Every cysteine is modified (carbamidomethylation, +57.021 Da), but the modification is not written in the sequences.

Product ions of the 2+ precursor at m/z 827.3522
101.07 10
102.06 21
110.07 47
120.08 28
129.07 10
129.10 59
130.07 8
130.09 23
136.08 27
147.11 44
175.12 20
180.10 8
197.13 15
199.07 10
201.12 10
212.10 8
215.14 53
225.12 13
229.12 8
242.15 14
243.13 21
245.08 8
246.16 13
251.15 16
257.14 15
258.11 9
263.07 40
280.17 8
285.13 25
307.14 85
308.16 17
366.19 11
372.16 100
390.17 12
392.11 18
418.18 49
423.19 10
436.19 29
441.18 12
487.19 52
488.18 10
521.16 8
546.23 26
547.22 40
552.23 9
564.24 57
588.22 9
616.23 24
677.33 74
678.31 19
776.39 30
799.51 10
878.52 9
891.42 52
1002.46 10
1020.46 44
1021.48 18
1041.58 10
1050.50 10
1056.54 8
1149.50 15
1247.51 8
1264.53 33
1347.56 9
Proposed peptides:
1. ELM[Oxidation]DEEDVLQECK | 0.99
PTMs: oxidation on M3; Molecular formula: C66H108N16O29S2; Explained intensity: 70%; Source protein: Serine/threonine-protein phosphatase 6 regulatory subunit 3 (PPP6R3, Q5H9R7); Taxon: Homo sapiens
Fragment ions:
m/z 147.11: y1
m/z 307.14: y2
m/z 436.19: y3
m/z 564.24: y4
m/z 677.33: y5
m/z 776.39: y6
m/z 891.42: y7
m/z 1020.46: y8
m/z 1264.53: y10
m/z 243.13: b2
m/z 390.17: b3
m/z 1347.56: b11
m/z 129.10: y1-H2O
m/z 130.09: y1-NH3
m/z 418.18: y3-H2O
m/z 546.23: y4-H2O
m/z 547.22: y4-NH3
m/z 1002.46: y8-H2O
m/z 1247.51: y10-NH3
m/z 225.12: b2-H2O
m/z 372.16: b3-H2O
m/z 487.19: b4-H2O
m/z 616.23: b5-H2O
m/z 102.06: a1
m/z 215.14: a2
m/z 242.15: internal LQ
m/z 245.08: internal DE
m/z 258.11: internal QE
m/z 263.07: internal M[Oxidation]D
m/z 392.11: internal M[Oxidation]DE
m/z 521.16: internal M[Oxidation]DEE
m/z 101.07: imm. Q

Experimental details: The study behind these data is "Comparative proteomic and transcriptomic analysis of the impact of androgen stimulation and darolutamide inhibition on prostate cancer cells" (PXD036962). The sample analysed here came from Homo sapiens. Conditions of this sample: strain: VCaP; material: prostate cancer cell line. Cleavage enzyme: trypsin. Fragmentation by HCD; spectra measured on Q Exactive Plus.